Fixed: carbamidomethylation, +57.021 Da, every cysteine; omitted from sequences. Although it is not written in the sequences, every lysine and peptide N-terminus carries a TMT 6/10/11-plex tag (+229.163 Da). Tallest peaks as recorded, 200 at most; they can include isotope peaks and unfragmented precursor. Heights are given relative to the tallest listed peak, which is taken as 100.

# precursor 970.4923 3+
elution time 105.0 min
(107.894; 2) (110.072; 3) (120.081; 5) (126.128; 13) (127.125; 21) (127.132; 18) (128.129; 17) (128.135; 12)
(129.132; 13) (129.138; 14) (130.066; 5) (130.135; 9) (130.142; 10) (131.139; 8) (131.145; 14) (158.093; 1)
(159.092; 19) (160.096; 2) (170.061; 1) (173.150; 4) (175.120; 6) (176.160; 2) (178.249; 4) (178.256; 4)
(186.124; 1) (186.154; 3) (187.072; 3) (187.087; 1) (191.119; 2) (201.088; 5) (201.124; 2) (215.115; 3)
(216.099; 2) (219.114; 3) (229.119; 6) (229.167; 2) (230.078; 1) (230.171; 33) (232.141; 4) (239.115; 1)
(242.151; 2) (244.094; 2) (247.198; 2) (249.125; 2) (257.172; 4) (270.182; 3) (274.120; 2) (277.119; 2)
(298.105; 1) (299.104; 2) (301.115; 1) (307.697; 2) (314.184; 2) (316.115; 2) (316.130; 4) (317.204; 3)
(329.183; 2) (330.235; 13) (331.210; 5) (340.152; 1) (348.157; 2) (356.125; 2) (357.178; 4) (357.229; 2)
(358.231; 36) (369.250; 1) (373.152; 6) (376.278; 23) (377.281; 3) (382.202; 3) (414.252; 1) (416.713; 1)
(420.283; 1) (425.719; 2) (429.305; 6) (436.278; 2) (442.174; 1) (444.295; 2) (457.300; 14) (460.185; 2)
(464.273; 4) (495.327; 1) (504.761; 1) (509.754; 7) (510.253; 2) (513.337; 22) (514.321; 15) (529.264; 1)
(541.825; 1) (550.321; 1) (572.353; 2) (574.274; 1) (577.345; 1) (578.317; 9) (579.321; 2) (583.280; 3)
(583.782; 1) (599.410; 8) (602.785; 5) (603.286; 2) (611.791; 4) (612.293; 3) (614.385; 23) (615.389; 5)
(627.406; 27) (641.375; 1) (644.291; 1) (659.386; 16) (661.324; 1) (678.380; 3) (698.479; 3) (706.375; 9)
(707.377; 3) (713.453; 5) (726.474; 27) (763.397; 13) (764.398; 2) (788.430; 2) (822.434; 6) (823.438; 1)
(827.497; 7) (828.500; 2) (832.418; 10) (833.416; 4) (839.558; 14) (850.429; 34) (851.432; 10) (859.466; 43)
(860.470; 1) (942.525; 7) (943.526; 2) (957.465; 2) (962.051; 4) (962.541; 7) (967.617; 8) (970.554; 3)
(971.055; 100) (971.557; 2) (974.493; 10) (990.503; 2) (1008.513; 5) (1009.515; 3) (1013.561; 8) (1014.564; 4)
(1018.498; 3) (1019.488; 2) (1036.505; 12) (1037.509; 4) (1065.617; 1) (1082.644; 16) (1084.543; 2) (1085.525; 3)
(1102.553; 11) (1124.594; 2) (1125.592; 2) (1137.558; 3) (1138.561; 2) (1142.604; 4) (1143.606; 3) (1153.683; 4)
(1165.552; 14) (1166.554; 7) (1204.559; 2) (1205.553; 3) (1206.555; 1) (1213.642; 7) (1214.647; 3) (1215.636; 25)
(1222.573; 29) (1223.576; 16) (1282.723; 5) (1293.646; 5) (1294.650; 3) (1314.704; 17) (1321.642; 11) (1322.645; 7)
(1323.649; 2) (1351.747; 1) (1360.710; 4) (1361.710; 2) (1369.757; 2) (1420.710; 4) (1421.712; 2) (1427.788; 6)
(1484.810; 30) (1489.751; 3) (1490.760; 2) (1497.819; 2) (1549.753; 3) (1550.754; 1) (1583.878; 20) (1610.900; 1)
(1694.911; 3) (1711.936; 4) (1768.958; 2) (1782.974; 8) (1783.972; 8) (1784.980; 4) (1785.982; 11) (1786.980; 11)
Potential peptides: {"SFNQGSWEGVVEFAEAN[+0.9840]NVTHK": "95%"}
Modifications: deamidation on N17; Formula: C124[13C]8H195N31[15N]2O41; Calculated mass: 2908.4397 Da; Share of listed intensity explained: 48%; Cleavages seen: 21 of 21; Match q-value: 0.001; Source protein: Basic membrane lipoprotein (Dhaf_2259, B8FSS9); Organism: Desulfitobacterium hafniense; Residues the ladder does not order: none
Peak labels:
| m/z | ion |
|---|---|
| 850.429 | b_6 |
| 230.171 | tag ion |
| 1222.573 | b_9 |
| 614.385 | y_3 |
| 376.278 | y_1 |
| 513.337 | y_2 |
| 127.125 | tag reporter |
| 159.092 | immonium W |
| 127.132 | tag reporter |
| 128.129 | tag reporter |
| 1223.576 | b_9 13C |
| 131.145 | tag reporter |
| 1165.552 | b_8 |
| 129.138 | tag reporter |
| 129.132 | tag reporter |
| 126.128 | tag reporter |
| 763.397 | b_5 |
| 1036.505 | b_7 |
| 128.135 | tag reporter |
| 1102.553 | y_18 2+ |
| 1321.642 | b_10 |
| 851.432 | b_6 13C |
| 832.418 | b_6-H2O |
| 130.142 | tag reporter |
| 130.135 | tag reporter |
| 706.375 | b_4 |
| 578.317 | b_3 |
| 131.139 | tag reporter |
| 1013.561 | y_7 |
| 1166.554 | b_8 13C |
| 942.525 | y_6 |
| 1322.645 | b_10 13C |
| 827.497 | y_5 |
| 1213.642 | y_9 |
| 822.434 | a_6 |
| 373.152 | int(WEG) |
| 615.389 | y_3 13C |
| 1008.513 | a_7 |
| 1293.646 | a_10 |
| 120.081 | immonium F |
| 713.453 | y_4 |
| 833.416 | b_6-H2O 13C |
| 1142.604 | y_8 |
| 1360.710 | y_10 |
| 1037.509 | b_7 13C |
| 1420.710 | b_11 |
| 1014.564 | y_7 13C |
| 464.273 | b_2 |
| 257.172 | y_2 2+ |
| 1018.498 | b_7-H2O |
| 1294.650 | a_10 13C |
| 1205.553 | b_9-NH3 |
| 1137.558 | a_8 |
| 1489.751 | y_11 |
| 110.072 | immonium H |
| 1009.515 | a_7 13C |
| 317.204 | b_1 |
| 1214.647 | y_9 13C |
| 1143.606 | y_8 13C |
| 377.281 | y_1 13C |
| 707.377 | b_4 13C |
| 678.380 | a_4 |
| 1549.753 | b_12 |
| 828.500 | y_5 13C |
| 764.398 | b_5 13C |
| 943.526 | y_6 13C |
| 357.229 | y_4 2+ |
| 307.697 | y_3 2+ |
| 1421.712 | b_11 13C |
| 1124.594 | y_8-H2O |
| 1361.710 | y_10 13C |
| 1323.649 | b_10 13C2 |
| 579.321 | b_3 13C |
| 160.096 | immonium W 13C |
| 1138.561 | a_8 13C |
| 316.115 | int(EAN[+0.9840]) |
| 1490.760 | y_11 13C |
| 1204.559 | b_9-H2O |
| 436.278 | a_2 |
| 348.157 | int(EFA) |
| 1019.488 | b_7-NH3 |
| 1125.592 | y_8-H2O 13C |
| 460.185 | int(GSWE) |
| 414.252 | y_5 2+ |
| 1206.555 | b_9-NH3 13C |
| 495.327 | y_2-H2O |
| 301.115 | int(AN[+0.9840]N) |
| 823.438 | a_6 13C |
| 1550.754 | b_12 13C |
| 298.105 | int(EAN[+0.9840]-H2O) |
| 550.321 | a_3 |

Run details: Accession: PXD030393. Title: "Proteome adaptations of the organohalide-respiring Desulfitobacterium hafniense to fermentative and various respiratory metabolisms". Organism(s): Desulfitobacterium hafniense DCB-2. Enzyme: trypsin. These are HCD spectra acquired on Orbitrap Fusion Lumos.